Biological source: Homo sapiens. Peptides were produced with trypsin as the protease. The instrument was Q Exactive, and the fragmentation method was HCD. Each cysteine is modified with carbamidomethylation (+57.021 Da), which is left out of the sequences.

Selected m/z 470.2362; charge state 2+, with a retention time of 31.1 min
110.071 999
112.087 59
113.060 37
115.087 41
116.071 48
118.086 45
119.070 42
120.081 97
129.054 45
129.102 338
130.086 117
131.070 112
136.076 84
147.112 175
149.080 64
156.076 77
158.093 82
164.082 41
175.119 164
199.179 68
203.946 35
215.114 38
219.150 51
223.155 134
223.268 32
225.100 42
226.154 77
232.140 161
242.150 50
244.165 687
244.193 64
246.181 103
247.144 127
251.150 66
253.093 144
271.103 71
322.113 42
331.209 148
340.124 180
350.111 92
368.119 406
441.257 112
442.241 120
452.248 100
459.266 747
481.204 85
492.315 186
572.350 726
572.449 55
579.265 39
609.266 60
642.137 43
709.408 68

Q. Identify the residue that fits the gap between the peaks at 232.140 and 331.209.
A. Measured gap 99.069 versus residue mass 99.068: a match to valine (V).

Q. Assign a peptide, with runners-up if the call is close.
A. N(deam)DHIQVGR
Probability correct: 0.98

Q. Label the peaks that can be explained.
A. 175.119 [y1]; 232.140 [y2]; 331.209 [y3]; 459.266 [y4]; 572.350 [y5]; 709.408 [y6]; 368.119 [b3]; 481.204 [b4]; 609.266 [b5]; 158.093 [y1-NH3]; 215.114 [y2-NH3]; 441.257 [y4-H2O]; 442.241 [y4-NH3]; 350.111 [b3-H2O]; 340.124 [a3]; 223.155 [HI-CO internal]; 225.100 [DH-CO internal]; 242.150 [IQ internal]; 251.150 [HI internal]; 253.093 [DH internal]; 110.071 [immonium H]; 112.087 [immonium R-NH3]

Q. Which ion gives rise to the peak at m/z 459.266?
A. That's y4 at m/z 459.266, in other words the last 4 residues (QVGR), charge 1+.

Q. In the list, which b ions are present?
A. b3, b4 and b5.